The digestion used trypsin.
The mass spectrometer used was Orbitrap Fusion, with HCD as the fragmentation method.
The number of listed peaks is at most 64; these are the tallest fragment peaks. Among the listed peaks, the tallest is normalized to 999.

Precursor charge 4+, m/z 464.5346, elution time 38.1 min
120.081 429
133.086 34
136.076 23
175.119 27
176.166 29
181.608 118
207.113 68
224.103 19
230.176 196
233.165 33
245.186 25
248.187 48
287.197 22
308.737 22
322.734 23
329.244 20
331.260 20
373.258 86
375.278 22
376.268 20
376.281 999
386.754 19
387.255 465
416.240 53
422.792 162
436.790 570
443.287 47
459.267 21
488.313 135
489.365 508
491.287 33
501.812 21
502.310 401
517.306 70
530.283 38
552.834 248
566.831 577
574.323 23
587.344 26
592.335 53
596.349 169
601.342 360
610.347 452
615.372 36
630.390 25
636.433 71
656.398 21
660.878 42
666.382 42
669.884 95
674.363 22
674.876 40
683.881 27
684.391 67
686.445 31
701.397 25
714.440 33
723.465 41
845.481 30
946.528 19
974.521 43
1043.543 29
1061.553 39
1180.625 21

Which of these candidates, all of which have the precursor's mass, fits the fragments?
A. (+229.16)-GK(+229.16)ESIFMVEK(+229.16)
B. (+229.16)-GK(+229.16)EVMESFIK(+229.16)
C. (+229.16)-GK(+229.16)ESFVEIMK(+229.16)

(B)

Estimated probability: 99%
Marked peaks:
- y1, 376.28
- b6(2+), 566.83
- b4(2+), 436.79
- y2, 489.37
- b3(2+), 387.26
- b7(2+), 610.35
- Imm-F, 120.08
- b5(2+), 502.31
- b7-H2O(2+), 601.34
- y3, 636.43
- y4, 723.47
- b8-H2O(2+), 674.88
- b8(2+), 683.88
- y2(2+), 245.19
- b2(2+), 322.73
- b1, 287.20